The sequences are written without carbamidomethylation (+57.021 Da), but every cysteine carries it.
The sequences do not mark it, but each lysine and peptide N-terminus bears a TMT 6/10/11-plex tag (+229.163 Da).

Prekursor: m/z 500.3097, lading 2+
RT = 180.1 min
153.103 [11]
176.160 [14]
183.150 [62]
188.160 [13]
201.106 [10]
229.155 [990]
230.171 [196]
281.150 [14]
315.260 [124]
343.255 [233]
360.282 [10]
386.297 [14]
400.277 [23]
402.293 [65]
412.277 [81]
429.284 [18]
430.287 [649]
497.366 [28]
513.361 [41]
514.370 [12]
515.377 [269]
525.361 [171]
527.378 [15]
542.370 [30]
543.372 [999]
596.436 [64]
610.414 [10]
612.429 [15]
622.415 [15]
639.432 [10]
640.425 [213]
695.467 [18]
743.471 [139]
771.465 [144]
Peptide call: LSLPMPI
Certainty: fairly confident, 95%
Mods: only the fixed ones | Elemental formula: C44[13C]4H83N8[15N]O11S | Matched intensity: 91% | Bond coverage: 5 of 6 | Taxon: Homo sapiens | Order taken from the database: P6-I7
Fragment assignments: [(229.155, "y2"), (230.171, "tag ion"), (315.260, "a1"), (343.255, "b1"), (402.293, "a2"), (412.277, "b2-H2O"), (430.287, "b2"), (515.377, "a3"), (525.361, "b3-H2O"), (543.372, "b3"), (612.429, "a4"), (622.415, "b4-H2O"), (640.425, "b4"), (743.471, "a5"), (771.465, "b5")]

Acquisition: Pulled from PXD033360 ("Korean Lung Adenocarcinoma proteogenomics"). Species sampled: Homo sapiens. Sample details: material: lung tissue; clinical group: never-smoker lung adenocarcinoma without EGFR or ALK alteration; extract: tryptic peptides, high-pH reversed-phase fraction, global proteome; fraction: 23. The enzyme used for digestion was trypsin. Which instrument and fragmentation? Q Exactive and HCD.